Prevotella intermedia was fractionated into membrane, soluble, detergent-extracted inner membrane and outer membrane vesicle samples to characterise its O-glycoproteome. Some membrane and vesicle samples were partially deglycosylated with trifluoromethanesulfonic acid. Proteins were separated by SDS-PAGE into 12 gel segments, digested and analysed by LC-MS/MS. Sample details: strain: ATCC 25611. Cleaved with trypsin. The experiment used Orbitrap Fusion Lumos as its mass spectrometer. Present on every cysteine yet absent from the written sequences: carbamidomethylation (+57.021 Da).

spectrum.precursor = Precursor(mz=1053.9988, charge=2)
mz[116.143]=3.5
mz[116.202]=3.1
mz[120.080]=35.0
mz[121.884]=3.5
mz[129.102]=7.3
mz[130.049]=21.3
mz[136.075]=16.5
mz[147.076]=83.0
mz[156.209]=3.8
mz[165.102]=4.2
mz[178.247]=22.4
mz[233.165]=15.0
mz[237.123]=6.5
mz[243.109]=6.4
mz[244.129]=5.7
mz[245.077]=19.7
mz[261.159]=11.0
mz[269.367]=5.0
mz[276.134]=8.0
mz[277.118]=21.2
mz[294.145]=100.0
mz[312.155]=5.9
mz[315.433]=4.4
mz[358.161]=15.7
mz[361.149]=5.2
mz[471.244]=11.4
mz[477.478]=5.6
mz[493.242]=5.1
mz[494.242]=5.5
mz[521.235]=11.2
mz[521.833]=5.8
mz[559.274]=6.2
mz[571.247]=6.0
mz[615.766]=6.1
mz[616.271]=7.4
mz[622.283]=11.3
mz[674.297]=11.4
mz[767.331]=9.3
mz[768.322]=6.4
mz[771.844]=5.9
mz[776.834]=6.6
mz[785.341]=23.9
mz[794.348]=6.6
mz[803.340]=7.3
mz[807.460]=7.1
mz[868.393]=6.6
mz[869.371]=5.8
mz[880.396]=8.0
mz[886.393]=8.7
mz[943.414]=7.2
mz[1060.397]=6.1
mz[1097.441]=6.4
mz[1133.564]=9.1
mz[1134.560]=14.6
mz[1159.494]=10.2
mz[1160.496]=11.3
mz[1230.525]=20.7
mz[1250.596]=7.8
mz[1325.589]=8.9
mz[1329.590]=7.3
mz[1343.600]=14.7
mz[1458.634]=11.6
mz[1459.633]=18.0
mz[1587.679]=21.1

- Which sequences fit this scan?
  {"DKNYTYTGTDAIDEIIFQ": 0.99}

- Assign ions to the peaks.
  y2+ 294.145, y1+ 147.076, imm(F) 120.080, b6+ 785.341, y1-NH3+ 130.049, y2-NH3+ 277.118, b14+ 1587.679, b11+ 1230.525, int. DE 245.077, b13+ iso1 1459.633, imm(Y) 136.075, int. IDE 358.161, int. IF-CO 233.165, b12+ 1343.600, b13+ 1458.634, int. IDEI 471.244, b5+ 622.283, b10+ iso1 1160.496, b4+ 521.235, int. IF 261.159, b10+ 1159.494, b6-H2O+ 767.331, b12-H2O+ 1325.589, b7+ 886.393, y2-H2O+ 276.134, b11++ iso1 616.271, b8+ 943.414, b14++ 794.348, b6-NH3+ 768.322, b11++ 615.766, b10-H2O++ 571.247, b7-NH3+ 869.371, b2+ 244.129, a4+ 493.242

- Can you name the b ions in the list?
  b2, b4, b5, b6, b7, b8, b10, b11, b12, b13 and b14.

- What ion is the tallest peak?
  Ion: y2+. m/z: 294.145. Corresponds to the last 2 residues (FQ), charge 1+.

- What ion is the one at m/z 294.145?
  m/z 294.145 is identified as y2+, representing the last 2 residues (FQ), charge 1+.

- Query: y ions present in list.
  y1 and y2.